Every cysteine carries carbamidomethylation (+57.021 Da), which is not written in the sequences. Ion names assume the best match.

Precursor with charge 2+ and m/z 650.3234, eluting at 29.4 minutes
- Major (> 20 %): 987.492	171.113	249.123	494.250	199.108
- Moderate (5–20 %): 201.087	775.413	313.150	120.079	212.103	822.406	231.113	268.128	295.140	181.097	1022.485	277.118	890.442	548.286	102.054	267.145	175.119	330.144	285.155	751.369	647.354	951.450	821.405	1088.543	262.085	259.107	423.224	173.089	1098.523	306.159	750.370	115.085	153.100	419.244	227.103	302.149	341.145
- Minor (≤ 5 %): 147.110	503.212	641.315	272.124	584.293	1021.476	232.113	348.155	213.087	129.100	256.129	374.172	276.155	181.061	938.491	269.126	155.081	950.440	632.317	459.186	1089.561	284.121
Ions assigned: 175.12 y(1); 306.16 y(2); 419.24 y(3); 548.29 y(4); 647.35 y(5); 775.41 y(6); 890.44 y(7); 987.49 y(8); 494.25 y(8) 2+; 1088.54 y(9); 212.10 b(3); 313.15 b(4); 584.29 y(10)-H2O 2+; 295.14 b(4)-H2O; 285.16 a(4); 641.32 parent-H2O 2+; 256.13 internal GPT; 341.15 internal PDQ; 374.17 internal EIM; 102.05 imm. E
Best match: GGPTPDQVEIMR
ID confidence: 99%
Mods: none; Chemical formula: C54H90N16O19S; Precursor error: +2.6 ppm; Intensity explained: 43%; Bonds covered: 9 of 11; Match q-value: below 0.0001; Measured neutral mass: 1298.632 Da; Residues whose order the peaks leave open: G1-P3
Probably mixed in: EFAEATPEFEK, 2+, precursor 649.30. Ions: 276.16 y(2); 277.12 b(2); 348.16 b(3); 423.22 y(3); 750.37 y(6); 821.41 y(7); 950.44 y(8); 1021.48 y(9)

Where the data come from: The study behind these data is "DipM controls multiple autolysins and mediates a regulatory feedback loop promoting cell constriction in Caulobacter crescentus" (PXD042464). The sample derives from Caulobacter vibrioides. Sample details: strain: NA1000 derivative; material: cells; extract: anti-FLAG co-immunoprecipitation after formaldehyde crosslinking. enzyme=trypsin. For these measurements the instrument was Q Exactive Plus and fragmentation was done by HCD.